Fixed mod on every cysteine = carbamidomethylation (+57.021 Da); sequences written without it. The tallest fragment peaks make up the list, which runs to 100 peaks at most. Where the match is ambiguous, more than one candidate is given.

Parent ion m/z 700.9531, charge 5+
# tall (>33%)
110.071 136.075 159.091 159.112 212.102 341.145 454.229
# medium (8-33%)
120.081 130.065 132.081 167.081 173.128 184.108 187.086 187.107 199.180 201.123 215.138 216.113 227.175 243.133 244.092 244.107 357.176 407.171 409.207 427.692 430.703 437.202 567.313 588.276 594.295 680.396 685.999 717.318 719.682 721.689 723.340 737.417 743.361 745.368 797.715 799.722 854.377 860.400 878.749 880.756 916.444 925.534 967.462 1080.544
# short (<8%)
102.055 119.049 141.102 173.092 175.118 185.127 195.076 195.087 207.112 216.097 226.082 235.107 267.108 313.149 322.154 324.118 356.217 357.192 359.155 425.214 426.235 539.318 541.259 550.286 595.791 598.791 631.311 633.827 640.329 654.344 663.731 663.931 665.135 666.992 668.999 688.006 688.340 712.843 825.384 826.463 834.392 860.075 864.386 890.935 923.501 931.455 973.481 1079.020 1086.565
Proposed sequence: VSPNELILGWYATGHDITEHSVLIHEYYSR selected as M+1, probability 0.90
Modified residues: none
Chemical formula: C160H235N41O48
Theoretical neutral mass: 3498.7208 Da
Matched intensity: 69%
Protein: Eukaryotic translation initiation factor 3 subunit F (EIF3F, O00303)
Order not fixed by the main ion series: V1-S2, P3-L6, G9-W10, D16-H20, S21-V22, Y28-S29
Ions assigned: {"y1": 175.118, "y3": 425.214, "y4": 588.276, "y5": 717.318, "y6": 854.377, "y6 2+": 427.692, "y7": 967.462, "y8": 1080.544, "y10 2+": 633.827, "y15 2+": 931.455, "y16 3+": 666.992, "y17 3+": 685.999, "y18 2+": 1079.020, "y18 3+": 719.682, "y19 3+": 743.361, "y20 3+": 797.715, "y22 3+": 878.749, "y23 3+": 916.444, "b2": 187.107, "b6": 640.329, "b20 3+": 745.368, "a2": 159.112, "internal-AT": 173.092, "internal-PN-CO": 184.108, "internal-GH": 195.087, "internal-LI-CO": 199.180, "internal-YA-CO": 207.112, "internal-PN": 212.102, "internal-IT": 215.138, "internal-NE-CO": 216.097, "internal-GW-CO": 216.113, "internal-NE-H2O": 226.082, "internal-LI": 227.175, "internal-YA": 235.107, "internal-EL": 243.133, "internal-NE": 244.092, "internal-GW": 244.107, "internal-EH": 267.108, "internal-PNE": 341.145, "internal-ELI": 356.217, "internal-NEL": 357.176, "internal-LGW": 357.192, "internal-GWY": 407.171, "internal-PNEL": 454.229, "internal-PNELI": 567.313, "internal-PNELIL": 680.396, "imm E": 102.055, "imm H": 110.071, "imm Y": 136.075, "imm W": 159.091}

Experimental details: The specimen is from Homo sapiens. The study follows nerve growth factor (NGF)-induced TrkA signaling over time in human neuroblastoma SH-SY5Y cells with tetracycline-inducible TrkA expression. Triple SILAC-labelled cells were stimulated with NGF for different times and analysed at the phosphoproteome, interactome and proteome level, in biological replicates. Each run mixes three time points, one per SILAC label. Recorded for this sample: strain: SH-SY5Y; material: cells; genotype: tetracycline-inducible TrkA expression, induced; treatment: NGF, unstimulated control (SILAC mix); method: Q Exactive, triple SILAC labelling; extract: whole proteome, fractionated; silac time points: 0, 24, 48 h; fraction: F7. Proteolysis was carried out with trypsin. MS2 fragmentation method: HCD.